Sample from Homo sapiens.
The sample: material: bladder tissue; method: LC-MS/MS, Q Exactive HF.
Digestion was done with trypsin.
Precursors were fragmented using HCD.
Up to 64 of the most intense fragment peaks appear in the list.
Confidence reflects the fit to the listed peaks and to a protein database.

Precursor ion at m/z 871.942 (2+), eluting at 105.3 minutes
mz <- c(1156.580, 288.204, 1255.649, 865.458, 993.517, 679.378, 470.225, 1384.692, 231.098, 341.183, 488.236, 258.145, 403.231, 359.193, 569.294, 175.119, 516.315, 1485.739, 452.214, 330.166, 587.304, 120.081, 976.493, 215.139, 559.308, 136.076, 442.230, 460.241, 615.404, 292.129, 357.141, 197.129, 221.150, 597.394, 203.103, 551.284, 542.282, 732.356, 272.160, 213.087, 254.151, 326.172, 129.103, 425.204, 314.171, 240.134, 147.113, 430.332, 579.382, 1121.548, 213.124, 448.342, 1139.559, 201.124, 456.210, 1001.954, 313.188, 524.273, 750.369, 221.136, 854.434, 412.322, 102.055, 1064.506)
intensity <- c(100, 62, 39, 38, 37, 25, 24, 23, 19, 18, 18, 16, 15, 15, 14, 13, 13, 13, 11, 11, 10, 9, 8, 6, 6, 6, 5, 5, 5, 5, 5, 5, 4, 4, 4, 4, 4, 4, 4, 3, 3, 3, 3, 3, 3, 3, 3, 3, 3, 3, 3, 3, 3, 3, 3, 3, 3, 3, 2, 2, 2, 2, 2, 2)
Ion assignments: 175.119 y1; 288.204 y2; 403.231 y3; 516.315 y4; 679.378 y5; 865.458 y6; 993.517 y7; 1156.580 y8; 1255.649 y9; 1384.692 y10; 1485.739 y11; 258.145 b3; 359.193 b4; 488.236 b5; 587.304 b6; 750.369 b7; 1064.506 b9; 976.493 y7-NH3; 1139.559 y8-NH3; 240.134 b3-H2O; 341.183 b4-H2O; 470.225 b5-H2O; 569.294 b6-H2O; 732.356 b7-H2O; 460.241 a5; 559.308 a6; 197.129 internal LT-H2O; 203.103 internal TE-CO; 213.087 internal TE-H2O; 215.139 internal LT; 231.098 internal TE; 254.151 internal GLT-H2O; 272.160 internal GLT; 292.129 internal YQ; 330.166 internal TEV; 102.055 Imm-E; 136.076 Imm-Y
Candidate: SGLTEVYQWYLDLR
Estimated probability: 99%
Modifications: none; Chemical formula: C81H119N19O24; Matched intensity: 86%; Bond coverage: 11 of 13; Source protein: Asparaginyl-tRNA synthetase (NARS2, Q96I59); Residues: 422-435; Protein's organism: Homo sapiens; Observed mass: 1741.869 Da; Order taken from the database: S1-L3